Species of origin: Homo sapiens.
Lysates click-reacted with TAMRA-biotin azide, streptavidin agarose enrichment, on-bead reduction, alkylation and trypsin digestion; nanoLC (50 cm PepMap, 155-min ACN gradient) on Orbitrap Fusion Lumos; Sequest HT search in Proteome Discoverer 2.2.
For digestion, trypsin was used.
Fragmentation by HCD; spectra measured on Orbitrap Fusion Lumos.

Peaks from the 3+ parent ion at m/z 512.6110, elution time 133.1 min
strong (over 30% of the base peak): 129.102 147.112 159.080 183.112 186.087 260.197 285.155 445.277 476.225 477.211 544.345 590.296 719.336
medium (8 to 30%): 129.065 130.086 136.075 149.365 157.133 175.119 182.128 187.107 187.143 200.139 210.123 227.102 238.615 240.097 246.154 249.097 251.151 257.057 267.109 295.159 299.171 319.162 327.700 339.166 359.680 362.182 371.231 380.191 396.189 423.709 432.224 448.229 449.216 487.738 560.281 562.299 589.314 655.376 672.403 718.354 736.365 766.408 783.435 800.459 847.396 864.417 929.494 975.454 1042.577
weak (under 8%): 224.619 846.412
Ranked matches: {"QVEHLEQQVGQLK": "99%"}
Modified residues: none; Chemical formula: C66H110N20O22; Bonds covered: 8 of 12; Protein match: Involucrin (IVL, P07476); Neutral mass: 1534.811 Da
Fragment assignments: {"445.277": "y4", "477.211": "b4-17", "719.336": "b6-17", "544.345": "y5", "476.225": "b4-18", "590.296": "b5-17", "260.197": "y2", "186.087": "internal GQ", "147.112": "y1", "129.102": "y1-18", "285.155": "internal QVG", "655.376": "y6-17", "847.396": "b7-17", "130.086": "y1-17", "736.365": "b6", "423.709": "b7-18^2+", "267.109": "internal EH", "200.139": "a2", "339.166": "b3-18", "718.354": "b6-18", "210.123": "b2-18", "487.738": "b8-18^2+", "359.680": "b6-18^2+", "238.615": "b4-18^2+", "783.435": "y7-17", "589.314": "b5-18", "380.191": "internal EHL", "249.097": "internal EH-18", "929.494": "y8", "672.403": "y6", "1042.577": "y9", "251.151": "internal HL", "362.182": "internal EHL-18", "371.231": "y3-17", "864.417": "b7", "800.459": "y7", "975.454": "b8-17", "299.171": "internal GQL", "295.159": "b5-18^2+", "846.412": "b7-18"}